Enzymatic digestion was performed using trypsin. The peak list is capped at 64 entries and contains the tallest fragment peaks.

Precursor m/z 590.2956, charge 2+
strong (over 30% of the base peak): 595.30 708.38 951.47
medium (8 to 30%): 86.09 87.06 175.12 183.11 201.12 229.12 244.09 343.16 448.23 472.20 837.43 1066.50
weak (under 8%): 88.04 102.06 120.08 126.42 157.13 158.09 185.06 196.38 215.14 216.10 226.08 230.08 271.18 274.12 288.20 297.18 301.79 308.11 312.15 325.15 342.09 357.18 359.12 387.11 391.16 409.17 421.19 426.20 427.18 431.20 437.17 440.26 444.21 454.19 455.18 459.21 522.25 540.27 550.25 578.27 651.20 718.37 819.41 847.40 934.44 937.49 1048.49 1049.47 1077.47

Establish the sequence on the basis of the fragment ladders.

For the precursor at m/z 590.2956 in charge state 2+, the neutral mass is 1178.577 Da.

y series, C-terminal residue first, counted from water plus a proton (19.018):
y1 175.12: +156.10 = R
y2 288.20: +113.08 = L/I
y3 448.23: +160.03 = C(+57.02)
y4 595.30: +147.07 = F
y5 708.38: +113.08 = L/I
y6 837.43: +129.05 = E
y7 951.47: +114.04 = N
y8 1066.50: +115.03 = D
MH+ exceeds the last y ion by 113.08, corresponding to L/I

Series: b; read from: N-terminus; start: a proton (1.007):
b2 229.12: +228.11 = a gap that could be D + L/I, or E + V, or M + P
b3 343.16: +114.04 = N
b4 472.20: +129.04 = E

The spectrum matches LDNEIFC(+57.02)IR, whose calculated mass is 1178.575 Da. The ladders do not distinguish L from I.

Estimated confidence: 99%
Peak identities: 87.06 (Imm-N), 88.04 (Imm-D), 102.06 (Imm-E), 120.08 (Imm-F), 158.09 (y1-17), 175.12 (y1), 201.12 (a2), 216.10 (int NE-28), 226.08 (int NE-18), 229.12 (b2), 230.08 (int DN), 244.09 (int NE), 271.18 (y2-17), 274.12 (int C(+57.02)I), 288.20 (y2), 308.11 (int FC(+57.02)), 325.15 (b3-18), 343.16 (b3), 357.18 (int NEI), 359.12 (int DNE), 421.19 (int IFC(+57.02)), 431.20 (y3-17), 444.21 (a4), 448.23 (y3), 454.19 (b4-18), 455.18 (b4-17), 472.20 (b4), 578.27 (y4-17), 595.30 (y4), 708.38 (y5), 819.41 (y6-18), 837.43 (y6), 951.47 (y7), 1048.49 (y8-18), 1049.47 (y8-17), 1066.50 (y8)